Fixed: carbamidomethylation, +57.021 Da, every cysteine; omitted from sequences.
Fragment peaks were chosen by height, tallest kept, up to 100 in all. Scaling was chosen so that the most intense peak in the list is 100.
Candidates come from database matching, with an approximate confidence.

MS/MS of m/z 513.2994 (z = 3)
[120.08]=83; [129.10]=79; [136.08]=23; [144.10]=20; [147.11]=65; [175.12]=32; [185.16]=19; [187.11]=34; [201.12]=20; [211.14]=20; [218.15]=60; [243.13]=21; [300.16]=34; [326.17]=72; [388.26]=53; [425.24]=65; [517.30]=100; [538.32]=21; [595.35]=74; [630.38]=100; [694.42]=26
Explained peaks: {"147.11": "y_1 +K", "218.15": "y_2 +A", "388.26": "y_4 +GI", "517.30": "y_5 +E", "630.38": "y_6 +L", "326.17": "b_3 +DPI", "425.24": "b_4 +V", "538.32": "b_5 +L", "595.35": "b_6 +G", "694.42": "b_7 +V", "129.10": "y_1-H2O", "201.12": "y_2-NH3", "211.14": "int. PI", "243.13": "int. LE", "300.16": "int. LEG"}
Sequence: DPIVLGVDVLEGIAK (firm, 99%)
Mods: none; Chemical formula: C70H120N16O22; Theoretical neutral mass: 1536.8763 Da; Precursor mass error: +0.0 ppm; Cleavages seen: 10 of 14; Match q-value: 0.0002; Neutral mass: 1536.876 Da; Order taken from the database: D1-I3, D8-V9, G12-I13

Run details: Digestion protease: trypsin. Instrument = Q Exactive.